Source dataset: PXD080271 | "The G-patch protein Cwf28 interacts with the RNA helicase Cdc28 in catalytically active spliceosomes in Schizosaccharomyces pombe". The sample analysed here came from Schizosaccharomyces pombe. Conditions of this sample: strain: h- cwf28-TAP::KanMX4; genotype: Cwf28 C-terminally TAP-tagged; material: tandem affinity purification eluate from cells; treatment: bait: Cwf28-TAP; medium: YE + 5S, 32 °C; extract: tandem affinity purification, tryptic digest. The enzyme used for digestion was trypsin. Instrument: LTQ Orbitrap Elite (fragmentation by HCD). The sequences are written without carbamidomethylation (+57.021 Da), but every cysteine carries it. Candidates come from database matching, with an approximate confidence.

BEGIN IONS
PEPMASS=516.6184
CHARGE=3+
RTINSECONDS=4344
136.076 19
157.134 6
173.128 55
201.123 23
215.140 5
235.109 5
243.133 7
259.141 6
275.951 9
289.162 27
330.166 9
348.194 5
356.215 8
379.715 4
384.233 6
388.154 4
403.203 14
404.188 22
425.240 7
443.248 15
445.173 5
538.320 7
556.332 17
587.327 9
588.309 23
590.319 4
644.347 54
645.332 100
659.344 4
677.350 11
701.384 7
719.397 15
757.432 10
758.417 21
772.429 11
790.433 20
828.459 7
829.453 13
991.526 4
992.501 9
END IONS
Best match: SLELLYALGALN[+0.9840]NR, 0.95
Modifications: deamidation on N12 | Molecular formula: C69H114N18O22 | Calculated monoisotopic mass: 1546.8355 Da | Matched intensity: 73% | Backbone bonds with an ion: 11 of 13 | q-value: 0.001 | Protein: Pre-mRNA-splicing factor ATP-dependent RNA helicase-like protein cdc28 (cdc28, Q10752) | Protein's organism: Schizosaccharomyces pombe | Measured neutral mass: 1546.833 Da | Order not shown by the fragments: S1-L2, N13-R14
Interpreted peaks: [(136.076, "imm. Y"), (173.128, "a2"), (201.123, "b2"), (215.140, "LE-CO internal"), (235.109, "YA internal"), (243.133, "LE internal"), (259.141, "y4^2"), (289.162, "y2"), (330.166, "b3"), (348.194, "LYA internal"), (379.715, "y7^2"), (404.188, "y3"), (425.240, "b4-H2O"), (443.248, "b4"), (538.320, "b5-H2O"), (556.332, "b5"), (588.309, "y5"), (645.332, "y6"), (701.384, "b6-H2O"), (719.397, "b6"), (758.417, "y7"), (772.429, "b7-H2O"), (790.433, "b7"), (829.453, "y8")]